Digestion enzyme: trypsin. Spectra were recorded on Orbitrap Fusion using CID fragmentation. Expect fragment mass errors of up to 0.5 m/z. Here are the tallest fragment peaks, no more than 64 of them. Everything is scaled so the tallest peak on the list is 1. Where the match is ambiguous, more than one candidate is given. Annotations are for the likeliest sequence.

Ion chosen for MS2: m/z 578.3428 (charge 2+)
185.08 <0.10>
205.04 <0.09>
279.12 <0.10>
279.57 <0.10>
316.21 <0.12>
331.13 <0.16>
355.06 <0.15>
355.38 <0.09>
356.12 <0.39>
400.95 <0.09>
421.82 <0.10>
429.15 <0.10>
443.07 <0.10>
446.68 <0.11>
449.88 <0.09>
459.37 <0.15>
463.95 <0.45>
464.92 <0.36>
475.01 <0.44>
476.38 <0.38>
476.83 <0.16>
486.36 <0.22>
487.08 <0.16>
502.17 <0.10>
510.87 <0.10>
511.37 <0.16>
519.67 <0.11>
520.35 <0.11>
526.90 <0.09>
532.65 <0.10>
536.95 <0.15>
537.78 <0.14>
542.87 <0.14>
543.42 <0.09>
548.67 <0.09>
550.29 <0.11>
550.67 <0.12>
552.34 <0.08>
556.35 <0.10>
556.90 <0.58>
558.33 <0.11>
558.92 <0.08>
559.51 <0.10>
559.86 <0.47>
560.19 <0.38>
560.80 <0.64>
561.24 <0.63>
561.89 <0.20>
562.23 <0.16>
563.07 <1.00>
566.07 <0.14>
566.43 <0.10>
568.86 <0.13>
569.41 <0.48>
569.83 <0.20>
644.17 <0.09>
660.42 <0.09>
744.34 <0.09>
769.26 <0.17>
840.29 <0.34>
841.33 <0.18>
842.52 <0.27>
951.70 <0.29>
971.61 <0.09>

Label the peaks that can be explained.
185.08: b2; 205.04: y2; 421.82: y8++; 476.38: y5; 486.36: y9++; 542.87: y10++; 569.41: parent-H2O++; 842.52: y8; 951.70: b9; 971.61: y9

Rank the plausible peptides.
ALEPLRATVSV
Conf.: 0.98
Other possibilities: none found

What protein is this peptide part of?
Bifunctional aspartate aminotransferase and glutamate/aspartate-prephenate aminotransferase (PAT, Q9SIE1), residues 465 to 475 (not unique: other genes encoding it, 1).

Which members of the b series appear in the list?
b2 and b9.